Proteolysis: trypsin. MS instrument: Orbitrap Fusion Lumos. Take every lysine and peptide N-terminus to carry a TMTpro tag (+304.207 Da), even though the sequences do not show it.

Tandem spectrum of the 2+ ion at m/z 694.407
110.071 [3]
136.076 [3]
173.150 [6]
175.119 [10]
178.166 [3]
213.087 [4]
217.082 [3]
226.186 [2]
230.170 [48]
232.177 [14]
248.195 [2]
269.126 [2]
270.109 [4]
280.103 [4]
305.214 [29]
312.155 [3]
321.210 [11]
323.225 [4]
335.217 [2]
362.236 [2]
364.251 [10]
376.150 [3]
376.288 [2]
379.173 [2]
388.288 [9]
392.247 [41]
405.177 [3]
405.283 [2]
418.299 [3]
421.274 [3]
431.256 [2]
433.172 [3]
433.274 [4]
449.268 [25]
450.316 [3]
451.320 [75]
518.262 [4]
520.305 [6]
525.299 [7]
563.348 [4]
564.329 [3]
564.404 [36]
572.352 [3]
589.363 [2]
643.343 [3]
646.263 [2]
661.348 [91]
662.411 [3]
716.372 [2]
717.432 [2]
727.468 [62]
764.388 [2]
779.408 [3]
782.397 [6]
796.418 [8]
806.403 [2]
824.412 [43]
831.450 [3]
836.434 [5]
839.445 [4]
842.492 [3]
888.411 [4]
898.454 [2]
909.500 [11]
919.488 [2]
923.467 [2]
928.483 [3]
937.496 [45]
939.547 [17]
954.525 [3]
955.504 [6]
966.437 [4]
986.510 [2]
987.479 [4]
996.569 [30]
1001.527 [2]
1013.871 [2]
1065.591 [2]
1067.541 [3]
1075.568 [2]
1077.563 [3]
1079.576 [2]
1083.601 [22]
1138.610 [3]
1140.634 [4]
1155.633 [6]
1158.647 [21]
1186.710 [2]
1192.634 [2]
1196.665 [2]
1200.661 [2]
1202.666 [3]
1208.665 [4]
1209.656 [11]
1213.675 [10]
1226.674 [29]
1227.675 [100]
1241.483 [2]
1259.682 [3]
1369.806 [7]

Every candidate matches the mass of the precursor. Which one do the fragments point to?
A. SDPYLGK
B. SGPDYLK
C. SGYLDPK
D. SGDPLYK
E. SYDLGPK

B

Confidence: very high
Annotated peaks:
  136.076 immonium Y
  213.087 int(PD)
  270.109 int(GPD)
  305.214 tag ion
  364.251 a1
  376.150 int(PDY)
  392.247 b1
  421.274 a2
  431.256 b2-H2O
  433.172 int(GPDY)
  449.268 b2
  451.320 y1
  564.404 y2
  643.343 b4-H2O
  661.348 b4
  727.468 y3
  796.418 a5
  806.403 b5-H2O
  824.412 b5
  842.492 y4
  909.500 a6
  919.488 b6-H2O
  937.496 b6
  939.547 y5
  996.569 y6